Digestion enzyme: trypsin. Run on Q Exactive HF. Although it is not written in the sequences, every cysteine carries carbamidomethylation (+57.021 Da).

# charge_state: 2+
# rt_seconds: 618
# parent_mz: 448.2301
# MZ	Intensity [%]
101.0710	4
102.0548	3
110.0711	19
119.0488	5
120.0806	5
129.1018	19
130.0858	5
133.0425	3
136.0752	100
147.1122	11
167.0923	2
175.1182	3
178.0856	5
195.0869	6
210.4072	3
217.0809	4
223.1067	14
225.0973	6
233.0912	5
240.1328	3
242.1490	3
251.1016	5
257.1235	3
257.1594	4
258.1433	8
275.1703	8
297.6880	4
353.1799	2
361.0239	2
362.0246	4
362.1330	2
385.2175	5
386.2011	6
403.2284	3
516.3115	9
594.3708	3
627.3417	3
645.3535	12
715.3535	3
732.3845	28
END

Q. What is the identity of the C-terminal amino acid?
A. Lysine, i.e. K.

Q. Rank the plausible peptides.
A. YSELQQK
Confidence in the match: 99%

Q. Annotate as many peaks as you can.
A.
| m/z | ion |
|---|---|
| 101.0710 | Imm-Q |
| 102.0548 | Imm-E |
| 129.1018 | y1-18 |
| 130.0858 | y1-17 |
| 136.0752 | Imm-Y |
| 147.1122 | y1 |
| 217.0809 | int. SE |
| 223.1067 | a2 |
| 233.0912 | b2-18 |
| 242.1490 | int. LQ |
| 251.1016 | b2 |
| 257.1235 | int. QQ |
| 257.1594 | y2-18 |
| 258.1433 | y2-17 |
| 275.1703 | y2 |
| 362.1330 | b3-18 |
| 385.2175 | y3-18 |
| 386.2011 | y3-17 |
| 403.2284 | y3 |
| 516.3115 | y4 |
| 627.3417 | y5-18 |
| 645.3535 | y5 |
| 715.3535 | y6-17 |
| 732.3845 | y6 |

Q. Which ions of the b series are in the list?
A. b2.

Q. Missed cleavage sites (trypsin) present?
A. There are none.

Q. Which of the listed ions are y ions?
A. y1, y2, y3, y4, y5 and y6.

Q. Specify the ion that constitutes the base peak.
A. m/z 136.0752 corresponds to Imm-Y, i.e. the immonium ion of tyrosine.